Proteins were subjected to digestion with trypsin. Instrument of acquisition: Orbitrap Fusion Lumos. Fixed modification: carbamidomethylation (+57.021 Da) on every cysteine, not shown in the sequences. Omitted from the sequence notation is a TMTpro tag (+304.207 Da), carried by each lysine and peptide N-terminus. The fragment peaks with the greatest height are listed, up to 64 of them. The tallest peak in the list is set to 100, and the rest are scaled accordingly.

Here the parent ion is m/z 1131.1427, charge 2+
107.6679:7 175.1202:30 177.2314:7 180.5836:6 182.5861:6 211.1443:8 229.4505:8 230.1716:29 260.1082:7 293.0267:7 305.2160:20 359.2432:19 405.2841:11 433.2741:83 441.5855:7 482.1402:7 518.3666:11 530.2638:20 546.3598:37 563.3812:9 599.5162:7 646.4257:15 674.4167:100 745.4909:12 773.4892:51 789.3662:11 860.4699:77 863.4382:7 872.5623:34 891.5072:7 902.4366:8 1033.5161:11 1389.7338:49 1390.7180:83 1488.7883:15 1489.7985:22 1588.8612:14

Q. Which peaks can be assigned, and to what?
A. y1+ at 175.1202, y3+ at 359.2432, y7+ at 860.4699, y12+ at 1389.7338, y13+ at 1488.7883, b1+ at 433.2741, b2+ at 546.3598, b3+ at 674.4167, b4+ at 773.4892, b5+ at 872.5623, a1+ at 405.2841, a2+ at 518.3666, a3+ at 646.4257, a4+ at 745.4909, int(PL) at 211.1443, int(MQ) at 260.1082, int(PLFGD) at 530.2638, intact tag at 305.2160, y13+ M+1 at 1489.7985

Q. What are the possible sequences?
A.
1) QLQVVPLFGDMQIELAR | secure, 99%

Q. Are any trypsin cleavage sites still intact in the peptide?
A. No.

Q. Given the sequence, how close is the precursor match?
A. A theoretical m/z of 1131.1360 puts the error at +5.9 ppm.